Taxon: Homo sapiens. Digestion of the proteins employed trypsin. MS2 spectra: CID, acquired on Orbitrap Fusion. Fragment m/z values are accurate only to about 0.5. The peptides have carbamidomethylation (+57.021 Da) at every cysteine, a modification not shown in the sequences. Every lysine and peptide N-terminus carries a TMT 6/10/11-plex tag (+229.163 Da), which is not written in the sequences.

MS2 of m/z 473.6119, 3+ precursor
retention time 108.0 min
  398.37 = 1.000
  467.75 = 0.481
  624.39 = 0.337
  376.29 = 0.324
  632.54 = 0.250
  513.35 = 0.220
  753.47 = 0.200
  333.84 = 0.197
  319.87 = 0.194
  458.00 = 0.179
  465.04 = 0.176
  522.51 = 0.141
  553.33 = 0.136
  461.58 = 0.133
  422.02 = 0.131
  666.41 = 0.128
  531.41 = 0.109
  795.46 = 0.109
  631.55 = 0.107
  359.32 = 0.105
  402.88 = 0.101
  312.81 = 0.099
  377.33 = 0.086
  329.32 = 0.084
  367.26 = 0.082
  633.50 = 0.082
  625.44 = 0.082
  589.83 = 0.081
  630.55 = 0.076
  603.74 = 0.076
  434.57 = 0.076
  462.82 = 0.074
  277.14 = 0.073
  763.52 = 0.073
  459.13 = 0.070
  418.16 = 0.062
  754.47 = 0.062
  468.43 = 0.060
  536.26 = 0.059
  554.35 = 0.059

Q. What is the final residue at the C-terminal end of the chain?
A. Residue: lysine (K).

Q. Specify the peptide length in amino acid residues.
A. Residue count: 7.

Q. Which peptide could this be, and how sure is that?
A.
1. HWLEFTK, 0.98

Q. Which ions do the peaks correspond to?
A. 376.29 (y1 +K) | 624.39 (y3 +FT) | 312.81 (y3^2) | 753.47 (y4 +E) | 367.26 (b1 +H) | 553.33 (b2 +W) | 277.14 (b2^2) | 666.41 (b3 +L) | 333.84 (b3^2) | 795.46 (b4 +E) | 398.37 (b4^2) | 522.51 (b6^2 +FT) | 513.35 (b6-H2O^2) | 467.75 (precursor-H2O^3) | 554.35 (b2 iso1) | 625.44 (y3 iso1) | 754.47 (y4 iso1)

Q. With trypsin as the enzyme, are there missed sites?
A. The peptide contains none.

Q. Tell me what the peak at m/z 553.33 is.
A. The peak at m/z 553.33 is b2: the first 2 residues (HW), charge 1+.